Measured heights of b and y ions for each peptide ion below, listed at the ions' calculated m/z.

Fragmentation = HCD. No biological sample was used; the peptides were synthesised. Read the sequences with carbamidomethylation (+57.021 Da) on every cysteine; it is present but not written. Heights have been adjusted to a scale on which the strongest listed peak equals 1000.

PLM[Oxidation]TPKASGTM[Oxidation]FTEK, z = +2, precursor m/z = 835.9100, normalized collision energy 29
[147.113 470] (y1)
[211.144 500] (b2)
[276.155 240] (y2)
[358.180 800] (b3)
[377.203 450] (y3)
[415.192 110] (y7++)
[459.227 530] (b4)
[524.271 210] (y4)
[556.280 80] (b5)
[574.278 100] (b11++)
[606.800 230] (y11++)
[647.812 80] (b12++)
[657.324 170] (y12++)
[671.307 120] (y5)
[730.842 520] (y13++)
[787.384 290] (y14++)
[829.376 160] (y7)
[842.444 160] (b8)
[916.408 280] (y8)
[987.445 290] (y9)
[1115.540 120] (y10)
[1147.549 140] (b11)
[1212.593 1000] (y11)
[1313.641 310] (y12)
[1460.676 110] (y13)

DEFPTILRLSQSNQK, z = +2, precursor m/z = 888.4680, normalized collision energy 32
[147.113 160] (y1)
[245.077 880] (b2)
[275.171 120] (y2)
[389.214 110] (y3)
[392.145 130] (b3)
[476.246 170] (y4)
[590.246 20] (b5)
[593.849 30] (y10++)
[604.305 70] (y5)
[691.337 90] (y6)
[692.899 1000] (y12++)
[703.330 30] (b6)
[766.433 520] (y13++)
[804.421 80] (y7)
[815.415 40] (b14++)
[830.954 230] (y14++)
[960.522 120] (y8)
[972.515 90] (b8)
[1073.606 240] (y9)
[1085.599 60] (b9)
[1172.631 90] (b10)
[1186.690 100] (y10)
[1287.738 170] (y11)
[1300.690 160] (b11)
[1384.791 680] (y12)
[1387.722 90] (b12)
[1501.765 200] (b13)
[1531.859 40] (y13)
[1629.823 90] (b14)

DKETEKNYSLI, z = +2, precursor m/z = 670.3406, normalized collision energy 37
[132.102 600] (y1)
[244.129 1000] (b2)
[245.186 854] (y2)
[332.218 55] (y3)
[366.182 55] (b6++)
[373.172 1000] (b3)
[423.204 127] (b7++)
[474.219 382] (b4)
[504.735 91] (b8++)
[548.251 164] (b9++)
[603.262 418] (b5)
[604.793 55] (b10++)
[731.357 309] (b6)
[737.419 109] (y6)
[845.400 236] (b7)
[866.462 109] (y7)
[967.509 146] (y8)
[1008.463 127] (b8)
[1095.495 309] (b9)
[1096.552 164] (y9)
[1208.579 91] (b10)

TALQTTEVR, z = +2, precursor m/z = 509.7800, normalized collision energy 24
[173.092 720] (b2)
[175.119 60] (y1)
[274.187 120] (y2)
[286.176 280] (b3)
[367.196 110] (y6++)
[403.230 60] (y3)
[414.235 140] (b4)
[423.738 700] (y7++)
[459.256 40] (y8++)
[504.278 270] (y4)
[515.282 50] (b5)
[605.325 1000] (y5)
[733.384 890] (y6)
[846.468 550] (y7)
[917.505 40] (y8)

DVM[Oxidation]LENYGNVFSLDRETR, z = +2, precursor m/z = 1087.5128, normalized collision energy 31
[175.119 300] (y1)
[215.103 100] (b2)
[276.167 800] (y2)
[362.138 400] (b3)
[405.209 250] (y3)
[475.222 100] (b4)
[561.310 1000] (y4)
[604.265 100] (b5)
[647.331 100] (y11++)
[728.863 150] (y12++)
[785.884 500] (y13++)
[850.405 50] (y14++)
[881.371 100] (b7)
[906.947 150] (y15++)
[1023.522 50] (y8)
[1029.999 400] (y17++)

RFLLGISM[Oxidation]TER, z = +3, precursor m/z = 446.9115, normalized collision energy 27
[175.119 50] (y1)
[276.626 20] (y4++)
[294.187 20] (b5++)
[304.162 40] (y2)
[320.142 150] (y5++)
[376.684 20] (y6++)
[394.245 30] (b7++)
[405.209 220] (y3)
[417.261 200] (b3)
[530.345 130] (b4)
[552.245 140] (y4)
[587.366 1000] (b5)
[639.277 550] (y5)
[700.450 240] (b6)
[752.361 20] (y6)
[787.482 20] (b7)
[809.382 70] (y7)

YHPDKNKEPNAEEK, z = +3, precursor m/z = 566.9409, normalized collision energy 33
[147.113 60] (y1)
[276.155 90] (y2)
[301.130 900] (b2)
[344.169 40] (y6++)
[405.198 20] (y3)
[476.235 30] (y4)
[506.746 30] (b8++)
[590.278 20] (y5)
[593.807 120] (y10++)
[651.320 60] (y11++)
[687.331 330] (y6)
[699.847 1000] (y12++)
[768.376 20] (y13++)
[816.373 70] (y7)
[944.468 50] (y8)
[1058.511 50] (y9)